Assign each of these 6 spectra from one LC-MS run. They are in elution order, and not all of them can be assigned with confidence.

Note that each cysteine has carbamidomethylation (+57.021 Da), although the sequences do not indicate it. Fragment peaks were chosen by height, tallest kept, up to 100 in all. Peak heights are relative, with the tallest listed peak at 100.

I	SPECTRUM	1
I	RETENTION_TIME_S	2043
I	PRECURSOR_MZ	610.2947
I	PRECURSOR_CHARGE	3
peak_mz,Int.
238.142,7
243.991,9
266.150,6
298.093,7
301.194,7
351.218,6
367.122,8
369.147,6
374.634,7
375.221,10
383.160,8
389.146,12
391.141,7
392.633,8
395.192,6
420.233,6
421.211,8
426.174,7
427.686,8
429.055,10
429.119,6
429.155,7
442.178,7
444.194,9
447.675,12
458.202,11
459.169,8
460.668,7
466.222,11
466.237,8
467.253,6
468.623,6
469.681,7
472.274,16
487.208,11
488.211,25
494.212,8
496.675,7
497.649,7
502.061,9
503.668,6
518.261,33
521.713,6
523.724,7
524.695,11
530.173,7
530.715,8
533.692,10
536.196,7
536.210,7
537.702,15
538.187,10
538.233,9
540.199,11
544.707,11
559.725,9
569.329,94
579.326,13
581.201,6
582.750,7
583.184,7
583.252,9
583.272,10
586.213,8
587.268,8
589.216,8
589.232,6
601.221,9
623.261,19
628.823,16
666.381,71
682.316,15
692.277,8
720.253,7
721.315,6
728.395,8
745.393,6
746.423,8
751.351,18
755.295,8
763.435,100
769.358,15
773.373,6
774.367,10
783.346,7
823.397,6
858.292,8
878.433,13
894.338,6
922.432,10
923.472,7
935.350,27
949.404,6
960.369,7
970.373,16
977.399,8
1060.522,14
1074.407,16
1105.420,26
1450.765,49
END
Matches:
1. SPVCEPVHCPPPPEVK (prob. 99%)
Modified residues: only the fixed ones; Mass error: -1.4 ppm; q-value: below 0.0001
Ion assignments: 375.221 y3; 472.274 y4; 569.329 y5; 666.381 y6; 763.435 y7; 923.472 y8; 1060.522 y9; 628.823 y11 2+; 773.373 y13 2+; 444.194 b4; 769.358 b7; 266.150 b3-H2O; 426.174 b4-H2O; 751.351 b7-H2O; 783.346 b14-H2O 2+; 389.146 int. VCE; 421.211 int. PPPE; 518.261 int. PPPPE; 583.252 int. PVCEP

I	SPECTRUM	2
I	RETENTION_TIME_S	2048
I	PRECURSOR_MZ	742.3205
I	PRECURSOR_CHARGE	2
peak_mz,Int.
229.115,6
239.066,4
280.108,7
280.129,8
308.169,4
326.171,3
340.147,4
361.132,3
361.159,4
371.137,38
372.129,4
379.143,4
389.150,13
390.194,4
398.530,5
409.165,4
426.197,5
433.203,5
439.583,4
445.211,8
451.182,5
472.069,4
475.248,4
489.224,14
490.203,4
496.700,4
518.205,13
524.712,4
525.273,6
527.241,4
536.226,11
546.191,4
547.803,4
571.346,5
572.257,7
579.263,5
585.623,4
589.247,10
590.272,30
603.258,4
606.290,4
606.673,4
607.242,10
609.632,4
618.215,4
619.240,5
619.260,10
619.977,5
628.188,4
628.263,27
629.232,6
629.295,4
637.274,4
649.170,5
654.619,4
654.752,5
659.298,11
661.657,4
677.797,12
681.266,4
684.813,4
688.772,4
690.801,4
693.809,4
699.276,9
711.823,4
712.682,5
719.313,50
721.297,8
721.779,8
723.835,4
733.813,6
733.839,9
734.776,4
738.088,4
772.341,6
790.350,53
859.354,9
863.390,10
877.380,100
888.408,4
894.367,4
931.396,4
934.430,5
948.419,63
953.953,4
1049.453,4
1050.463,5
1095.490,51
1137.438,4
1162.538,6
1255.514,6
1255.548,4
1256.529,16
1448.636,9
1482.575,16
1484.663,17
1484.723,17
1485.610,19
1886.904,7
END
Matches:
1. EVCFASAETGPCR (prob. 99%)
Modified residues: only the fixed ones; Mass error: +2.2 ppm; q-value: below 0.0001
Ion assignments: 489.224 y4; 590.272 y5; 719.313 y6; 790.350 y7; 877.380 y8; 948.419 y9; 1095.490 y10; 1255.514 y11; 628.263 y11 2+; 677.797 y12 2+; 229.115 b2; 389.150 b3; 894.367 b8; 572.257 y5-H2O; 772.341 y7-H2O; 931.396 y9-NH3; 619.260 y11-H2O 2+; 371.137 b3-H2O; 518.205 b4-H2O; 589.247 b5-H2O; 733.813 precursor-NH3 2+; 379.143 int. CFA

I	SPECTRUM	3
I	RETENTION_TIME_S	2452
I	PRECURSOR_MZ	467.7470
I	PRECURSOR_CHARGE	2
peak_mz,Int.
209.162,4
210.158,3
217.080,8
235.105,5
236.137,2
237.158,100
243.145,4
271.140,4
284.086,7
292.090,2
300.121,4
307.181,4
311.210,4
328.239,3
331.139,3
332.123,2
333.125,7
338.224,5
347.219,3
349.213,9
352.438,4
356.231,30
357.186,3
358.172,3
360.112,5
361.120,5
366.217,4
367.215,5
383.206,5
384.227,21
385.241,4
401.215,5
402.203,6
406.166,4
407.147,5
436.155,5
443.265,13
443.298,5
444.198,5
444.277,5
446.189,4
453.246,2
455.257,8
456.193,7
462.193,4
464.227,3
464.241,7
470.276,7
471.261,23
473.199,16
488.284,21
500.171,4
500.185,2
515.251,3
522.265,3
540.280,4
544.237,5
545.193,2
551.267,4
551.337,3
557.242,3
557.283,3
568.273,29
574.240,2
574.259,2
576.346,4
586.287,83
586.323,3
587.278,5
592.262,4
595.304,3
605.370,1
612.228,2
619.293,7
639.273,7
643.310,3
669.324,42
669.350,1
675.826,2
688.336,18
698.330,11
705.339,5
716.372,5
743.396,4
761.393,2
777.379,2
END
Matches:
1. QAALSDTTK (prob. 70%)
Ion assignments: 349.213 y3; 464.241 y4; 551.267 y5; 271.140 b3; 384.227 b4; 471.261 b5; 586.287 b6; 366.217 b4-H2O; 453.246 b5-H2O; 568.273 b6-H2O; 669.324 b7-H2O; 243.145 a3; 356.231 a4; 443.265 a5

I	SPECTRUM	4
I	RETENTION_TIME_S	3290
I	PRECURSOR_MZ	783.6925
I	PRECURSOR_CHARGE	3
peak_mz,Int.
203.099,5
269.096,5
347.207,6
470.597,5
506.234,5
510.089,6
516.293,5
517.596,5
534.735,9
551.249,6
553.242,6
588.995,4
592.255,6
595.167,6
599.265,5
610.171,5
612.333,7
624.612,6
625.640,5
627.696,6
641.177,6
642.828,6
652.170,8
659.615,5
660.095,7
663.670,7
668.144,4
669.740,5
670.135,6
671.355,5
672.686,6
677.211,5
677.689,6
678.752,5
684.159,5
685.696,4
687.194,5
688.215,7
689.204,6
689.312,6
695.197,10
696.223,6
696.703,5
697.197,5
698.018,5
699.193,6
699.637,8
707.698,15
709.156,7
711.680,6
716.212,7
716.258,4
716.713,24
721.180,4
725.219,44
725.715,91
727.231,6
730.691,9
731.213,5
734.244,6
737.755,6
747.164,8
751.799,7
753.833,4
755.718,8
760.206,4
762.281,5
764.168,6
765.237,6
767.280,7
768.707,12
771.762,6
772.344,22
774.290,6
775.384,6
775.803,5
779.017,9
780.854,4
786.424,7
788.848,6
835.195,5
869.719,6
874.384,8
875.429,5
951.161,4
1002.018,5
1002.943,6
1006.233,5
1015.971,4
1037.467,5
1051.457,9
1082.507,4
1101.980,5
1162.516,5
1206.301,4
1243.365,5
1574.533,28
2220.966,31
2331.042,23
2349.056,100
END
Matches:
1. KFAEGELYIDDGHSFNYDTK (prob. 90%)
Modified residues: none; Mass error: -1.7 ppm; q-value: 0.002
Ion assignments: 874.384 y7; 506.234 y8 2+; 534.735 y9 2+; 592.255 y10 2+; 1037.467 y18 2+; 2220.966 y19; 347.207 b3; 775.384 b7; 1051.457 b18 2+; 1101.980 b19 2+; 2349.056 precursor

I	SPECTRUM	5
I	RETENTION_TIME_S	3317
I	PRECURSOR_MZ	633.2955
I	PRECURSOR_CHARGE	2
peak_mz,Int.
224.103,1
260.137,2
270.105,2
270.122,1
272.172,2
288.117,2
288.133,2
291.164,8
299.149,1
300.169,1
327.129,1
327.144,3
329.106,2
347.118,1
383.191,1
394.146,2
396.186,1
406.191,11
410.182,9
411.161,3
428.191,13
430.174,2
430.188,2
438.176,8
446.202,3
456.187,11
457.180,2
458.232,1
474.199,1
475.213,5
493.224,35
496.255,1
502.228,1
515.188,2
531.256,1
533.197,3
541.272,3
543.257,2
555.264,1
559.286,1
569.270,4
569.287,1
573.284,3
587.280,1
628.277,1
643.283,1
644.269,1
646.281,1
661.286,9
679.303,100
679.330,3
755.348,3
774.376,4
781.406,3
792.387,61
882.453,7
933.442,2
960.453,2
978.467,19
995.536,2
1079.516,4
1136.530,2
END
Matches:
1. EGTWLWSDGSK (prob. 99%)
Modified residues: none; Mass error: +3.2 ppm; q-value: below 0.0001
Ion assignments: 291.164 y3; 406.191 y4; 493.224 y5; 679.303 y6; 792.387 y7; 978.467 y8; 1079.516 y9; 1136.530 y10; 288.117 b3; 474.199 b4; 587.280 b5; 475.213 y5-H2O; 661.286 y6-H2O; 774.376 y7-H2O; 960.453 y8-H2O; 531.256 y9-H2O 2+; 270.105 b3-H2O; 456.187 b4-H2O; 569.270 b5-H2O; 755.348 b6-H2O; 446.202 a4; 559.286 a5; 260.137 int. TW-CO; 270.122 int. TW-H2O; 288.133 int. TW; 300.169 int. WL; 347.118 int. SDGS; 502.228 int. LWSD; 573.284 int. WLWS

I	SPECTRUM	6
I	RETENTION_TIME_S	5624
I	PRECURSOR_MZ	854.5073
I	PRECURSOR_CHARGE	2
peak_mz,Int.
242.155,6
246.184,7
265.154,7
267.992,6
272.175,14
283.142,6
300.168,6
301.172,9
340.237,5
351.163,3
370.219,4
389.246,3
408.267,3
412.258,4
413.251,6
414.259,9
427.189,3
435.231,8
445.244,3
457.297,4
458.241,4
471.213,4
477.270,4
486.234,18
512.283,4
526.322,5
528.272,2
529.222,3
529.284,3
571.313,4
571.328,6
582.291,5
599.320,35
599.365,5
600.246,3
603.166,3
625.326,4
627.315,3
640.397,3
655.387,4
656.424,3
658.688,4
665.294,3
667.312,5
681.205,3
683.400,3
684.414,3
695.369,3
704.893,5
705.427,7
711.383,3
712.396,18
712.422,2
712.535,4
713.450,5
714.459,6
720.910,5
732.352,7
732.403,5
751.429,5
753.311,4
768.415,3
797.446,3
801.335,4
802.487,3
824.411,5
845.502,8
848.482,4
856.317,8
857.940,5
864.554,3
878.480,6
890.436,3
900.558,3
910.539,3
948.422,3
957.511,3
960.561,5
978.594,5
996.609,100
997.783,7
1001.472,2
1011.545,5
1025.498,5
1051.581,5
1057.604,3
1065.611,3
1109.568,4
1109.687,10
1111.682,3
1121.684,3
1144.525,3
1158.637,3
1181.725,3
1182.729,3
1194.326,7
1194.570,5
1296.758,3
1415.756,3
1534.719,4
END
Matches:
1. WLLDALPSVGTPVIVK (prob. 50%)
2. WILDALPSVGTPVIVK (prob. 50%)
The sequence fits with Ile and with Leu.
Ion assignments, taking the likeliest candidate: 246.184 y2; 656.424 y6; 713.450 y7; 996.609 y10; 1109.687 y11; 300.168 b2; 413.251 b3; 528.272 b4; 599.320 b5; 712.396 b6; 978.594 y10-H2O; 878.480 b8-H2O; 272.175 a2; 845.502 precursor-H2O 2+

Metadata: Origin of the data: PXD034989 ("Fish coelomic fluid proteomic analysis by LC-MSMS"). The peptides come from proteins digested with trypsin. Mass spectrometer used: timsTOF Pro.